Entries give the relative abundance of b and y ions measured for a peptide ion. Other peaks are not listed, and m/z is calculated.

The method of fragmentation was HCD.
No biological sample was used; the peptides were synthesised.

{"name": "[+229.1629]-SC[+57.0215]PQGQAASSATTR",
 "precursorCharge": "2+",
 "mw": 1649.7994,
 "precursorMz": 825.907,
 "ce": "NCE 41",
 "mz_array": [477.2329, 175.1190, 1174.5811, 317.2022, 702.3442, 887.4243, 949.4697, 759.3657, 764.3897, 958.4614, 1029.4985, 1077.5283, 693.3526, 276.1666, 622.3155, 1334.6117],
 "intensity_array": [100, 80, 74, 73, 41, 35, 33, 30, 25, 21, 18, 18, 16, 14, 11, 11],
 "annotation": ["b2", "y1", "y12", "b1", "b4", "b6", "y10", "b5", "y8", "b7", "b8", "y11", "y7", "y2", "y6", "y13"]}

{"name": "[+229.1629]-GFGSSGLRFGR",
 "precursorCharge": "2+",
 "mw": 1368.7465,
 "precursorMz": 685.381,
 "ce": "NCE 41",
 "mz_array": [722.3671, 175.1190, 287.1917, 496.2798, 835.4511, 578.3136, 379.2088, 665.3456, 434.2601, 491.2816, 598.3247, 232.1404, 936.5010, 535.3099, 542.2883, 991.5522, 1083.5695],
 "intensity_array": [100, 73, 68, 46, 43, 41, 35, 35, 30, 27, 24, 19, 11, 5, 5, 5, 5],
 "annotation": ["b6", "y1", "b1", "b8(2+)", "b7", "b4", "y3", "b5", "b2", "b3", "b10(2+)", "y2", "y9", "y4", "y10(2+)", "b8", "y10"]}

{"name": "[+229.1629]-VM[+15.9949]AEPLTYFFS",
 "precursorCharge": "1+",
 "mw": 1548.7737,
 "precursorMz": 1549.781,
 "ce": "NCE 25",
 "mz_array": [676.3537, 1150.6016, 1297.6699, 886.4905, 987.5382, 1444.7384, 874.4345, 547.3112, 476.2740, 329.2386, 773.4065, 664.2977, 1221.5497],
 "intensity_array": [100, 37, 36, 34, 33, 33, 21, 12, 11, 9, 4, 2, 2],
 "annotation": ["b4", "b8", "b9", "b6", "b7", "b10", "y7", "b3", "b2", "b1", "b5", "y5", "y10"]}

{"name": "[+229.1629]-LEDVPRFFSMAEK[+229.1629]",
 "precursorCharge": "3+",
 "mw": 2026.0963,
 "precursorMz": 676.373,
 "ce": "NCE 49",
 "mz_array": [587.3238, 686.3922, 343.2543, 376.2757, 472.2969, 576.3555, 505.3183, 794.4280, 707.3959, 941.4964, 783.4450, 1088.5648, 470.2767, 671.3630, 720.8972],
 "intensity_array": [100, 20, 19, 18, 17, 10, 8, 5, 4, 3, 2, 2, 1, 1, 1],
 "annotation": ["b3", "b4", "b1", "y1", "b2", "y3", "y2", "y5", "y4", "y6", "b5", "y7", "b6(2+)", "y9(2+)", "y10(2+)"]}

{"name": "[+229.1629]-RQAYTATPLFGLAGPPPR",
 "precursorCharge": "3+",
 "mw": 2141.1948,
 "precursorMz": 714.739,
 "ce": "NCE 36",
 "mz_array": [764.4413, 911.5098, 1121.6466, 511.2850, 594.3358, 523.2987, 616.3535, 718.3984, 460.7612, 1021.5628, 466.2773, 425.2426, 1024.5939, 559.8114, 707.4199, 689.8876, 920.5151, 369.2245, 774.9404, 1231.6996, 849.4780, 175.1190, 233.6423, 374.7188, 838.9697, 1435.7896, 272.1717, 561.3269, 748.4304, 810.4590, 1222.6942, 386.2713, 293.1871, 585.3670, 1293.7313, 257.6686, 262.1530, 514.3299, 984.5489, 1378.7681, 1394.7791, 193.6393, 611.8508, 1118.6156, 1676.9321],
 "intensity_array": [100, 100, 79, 78, 77, 70, 55, 49, 46, 38, 37, 33, 30, 25, 22, 21, 20, 12, 11, 11, 9, 8, 8, 8, 7, 7, 6, 6, 6, 6, 6, 5, 3, 3, 3, 2, 2, 2, 2, 2, 2, 1, 1, 1, 1],
 "annotation": ["y8", "y9", "y11", "b7(2+)", "y6", "y5", "b9(2+)", "b11(2+)", "b6(2+)", "b7", "y4", "b5(2+)", "y10", "b8(2+)", "y7", "b10(2+)", "b6", "y3", "b12(2+)", "b9", "b5", "y1", "y4(2+)", "b4(2+)", "b14(2+)", "b11", "y2", "y11(2+)", "b4", "b13(2+)", "y12", "b1", "b3(2+)", "b3", "y13", "b2(2+)", "y5(2+)", "b2", "b17(2+)", "b10", "y14", "b1(2+)", "y12(2+)", "b8", "b14"]}

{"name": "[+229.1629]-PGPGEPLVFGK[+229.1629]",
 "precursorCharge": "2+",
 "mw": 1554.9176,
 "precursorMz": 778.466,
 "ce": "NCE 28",
 "mz_array": [667.3613, 889.5709, 384.2444, 580.3656, 433.2972, 976.5665, 376.2757, 877.4981, 1172.6876, 679.4340, 538.3187, 1229.7091, 1123.6349, 764.4140, 1018.6135, 327.2230],
 "intensity_array": [100, 95, 52, 46, 34, 26, 20, 19, 19, 16, 10, 10, 9, 5, 4, 3],
 "annotation": ["b5", "y6", "b2", "y3", "y2", "b8", "y1", "b7", "y9", "y4", "b4", "y10", "b9", "b6", "y7", "b1"]}

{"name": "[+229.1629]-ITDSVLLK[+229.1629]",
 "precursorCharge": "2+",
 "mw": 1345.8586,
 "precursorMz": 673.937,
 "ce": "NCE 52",
 "mz_array": [559.3289, 343.2543, 646.3609, 376.2757, 489.3598, 444.3019, 745.4293, 602.4438, 788.5443, 858.5134, 701.5123],
 "intensity_array": [100, 54, 54, 52, 20, 14, 14, 9, 3, 3, 2],
 "annotation": ["b3", "b1", "b4", "y1", "y2", "b2", "b5", "y3", "y5", "b6", "y4"]}